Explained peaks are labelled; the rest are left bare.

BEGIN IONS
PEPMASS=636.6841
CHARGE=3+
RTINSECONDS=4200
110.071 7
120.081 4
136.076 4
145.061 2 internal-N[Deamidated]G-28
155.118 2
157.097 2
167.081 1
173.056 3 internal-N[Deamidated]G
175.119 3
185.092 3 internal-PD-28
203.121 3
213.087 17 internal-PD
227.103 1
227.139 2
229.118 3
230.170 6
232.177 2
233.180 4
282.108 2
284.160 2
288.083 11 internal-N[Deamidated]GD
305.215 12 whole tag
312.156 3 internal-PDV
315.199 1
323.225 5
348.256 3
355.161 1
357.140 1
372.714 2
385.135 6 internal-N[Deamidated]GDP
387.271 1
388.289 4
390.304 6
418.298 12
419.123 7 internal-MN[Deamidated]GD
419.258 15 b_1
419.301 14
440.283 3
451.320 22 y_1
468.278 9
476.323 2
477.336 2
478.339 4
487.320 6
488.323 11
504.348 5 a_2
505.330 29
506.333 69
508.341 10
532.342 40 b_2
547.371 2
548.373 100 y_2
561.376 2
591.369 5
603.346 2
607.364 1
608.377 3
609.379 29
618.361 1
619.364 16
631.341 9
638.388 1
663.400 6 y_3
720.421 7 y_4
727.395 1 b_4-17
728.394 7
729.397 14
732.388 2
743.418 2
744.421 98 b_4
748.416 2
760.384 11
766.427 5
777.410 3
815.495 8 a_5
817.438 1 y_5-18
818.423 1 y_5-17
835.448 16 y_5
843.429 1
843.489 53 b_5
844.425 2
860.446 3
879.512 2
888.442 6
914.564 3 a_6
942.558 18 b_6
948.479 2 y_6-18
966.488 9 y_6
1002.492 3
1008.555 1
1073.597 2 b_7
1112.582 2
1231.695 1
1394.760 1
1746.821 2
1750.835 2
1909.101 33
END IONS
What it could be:
  [TMTpro]-NLPDVVMN[Deamidated]GDPK[TMTpro]: secure, 99%
Bond coverage: 10 of 11; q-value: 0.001; Species: Rattus norvegicus; Measured neutral mass: 1907.030 Da; Order not fixed by the main ion series: P3-D4

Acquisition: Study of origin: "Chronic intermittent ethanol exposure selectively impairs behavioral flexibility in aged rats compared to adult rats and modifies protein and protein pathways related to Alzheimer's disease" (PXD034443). The sample is from Rattus norvegicus. Sample details: material: hippocampus; time: aged (70 weeks old at start); tmt mix: ethanol gavage and water gavage rats; fraction: 21. Digestion was done with trypsin. These spectra were measured on Q Exactive HF.